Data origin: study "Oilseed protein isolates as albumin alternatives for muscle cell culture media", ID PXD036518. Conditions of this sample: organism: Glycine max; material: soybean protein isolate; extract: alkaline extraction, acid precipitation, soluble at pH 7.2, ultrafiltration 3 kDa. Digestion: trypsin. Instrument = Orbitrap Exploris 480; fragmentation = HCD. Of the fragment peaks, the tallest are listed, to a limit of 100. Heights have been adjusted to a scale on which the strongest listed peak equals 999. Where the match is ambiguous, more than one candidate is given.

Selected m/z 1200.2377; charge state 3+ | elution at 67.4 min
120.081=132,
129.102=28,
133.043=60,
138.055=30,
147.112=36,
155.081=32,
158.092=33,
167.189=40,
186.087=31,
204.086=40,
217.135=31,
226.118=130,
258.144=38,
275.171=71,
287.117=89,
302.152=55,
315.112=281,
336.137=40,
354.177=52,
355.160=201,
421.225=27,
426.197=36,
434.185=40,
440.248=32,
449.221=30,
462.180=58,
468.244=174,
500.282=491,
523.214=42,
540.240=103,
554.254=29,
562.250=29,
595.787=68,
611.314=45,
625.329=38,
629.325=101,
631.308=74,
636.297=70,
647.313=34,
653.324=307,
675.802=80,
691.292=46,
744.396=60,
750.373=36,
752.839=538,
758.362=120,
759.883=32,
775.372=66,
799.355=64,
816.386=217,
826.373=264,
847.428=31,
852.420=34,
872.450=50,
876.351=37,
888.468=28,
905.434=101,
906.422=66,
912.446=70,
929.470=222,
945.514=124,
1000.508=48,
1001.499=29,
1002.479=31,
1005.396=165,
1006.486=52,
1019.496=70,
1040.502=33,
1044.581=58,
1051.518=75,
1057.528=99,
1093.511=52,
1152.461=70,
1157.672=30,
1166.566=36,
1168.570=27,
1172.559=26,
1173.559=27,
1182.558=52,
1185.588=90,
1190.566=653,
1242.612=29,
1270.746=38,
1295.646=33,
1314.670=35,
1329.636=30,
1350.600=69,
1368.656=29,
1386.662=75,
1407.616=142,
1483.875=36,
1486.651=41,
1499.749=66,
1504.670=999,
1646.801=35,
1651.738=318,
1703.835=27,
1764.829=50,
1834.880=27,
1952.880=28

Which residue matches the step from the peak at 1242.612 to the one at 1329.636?
Gap: 87.024 | Match: serine (S) | Residue mass: 87.032

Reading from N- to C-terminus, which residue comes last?
Lysine, written K.

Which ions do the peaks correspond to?
120.081 is F immonium; 129.102 is y1-18; 133.043 is C(cam) immonium; 147.112 is y1; 155.081 is internal PG; 158.092 is a2; 186.087 is b2; 226.118 is internal PQ; 258.144 is y2-17; 275.171 is y2; 302.152 is internal GMI; 315.112 is internal PGC[+57.0215]; 336.137 is internal FGM; 354.177 is internal PQQ; 355.160 is internal PQE; 426.197 is internal APQE; 449.221 is internal IFGM; 462.180 is internal FPGC[+57.0215]; 468.244 is internal PQEI; 500.282 is y4; 523.214 is b5-17; 540.240 is b5; 562.250 is internal PSTFE; 595.787 is y10^2; 611.314 is y5-18; 625.329 is a6; 629.325 is y5; 631.308 is internal PQEIY; 636.297 is b6-17; 653.324 is b6; 675.802 is y11^2; 691.292 is internal PSTFEE; 744.396 is internal PQEIYI; 752.839 is y13^2; 758.362 is y6; 799.355 is b7-17; 816.386 is b7; 826.373 is y14^2; 905.434 is y7; 912.446 is b8-17; 929.470 is b8; 1006.486 is y8; 1040.502 is b9-17; 1057.528 is b9; 1093.511 is y9; 1168.570 is b10-17; 1172.559 is y10-18; 1173.559 is y10-18+i; 1185.588 is b10; 1190.566 is y10; 1242.612 is b11; 1329.636 is b12; 1350.600 is y11; 1368.656 is b13-18; 1386.662 is b13; 1407.616 is y12; 1486.651 is y13-18; 1499.749 is b14; 1504.670 is y13; 1646.801 is b15; 1651.738 is y14; 1703.835 is b16; 1764.829 is y15; 1834.880 is b17; 1952.880 is y17

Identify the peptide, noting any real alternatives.
NAPQEIYIQQGSGIFGMIFPGC[+57.0215]PSTFEEPQQK, probability 0.99

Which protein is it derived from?
Glycinin G3 (GY3, P11828, Glycine max), residues 86 to 117.

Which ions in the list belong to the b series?
b2, b5, b6, b7, b8, b9, b10, b11, b12, b13, b14, b15, b16 and b17.

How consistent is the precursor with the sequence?
m/z (calc) = 1200.2376; error = +0.1 ppm.

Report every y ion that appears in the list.
y1, y2, y4, y5, y6, y7, y8, y9, y10, y11, y12, y13, y14, y15 and y17.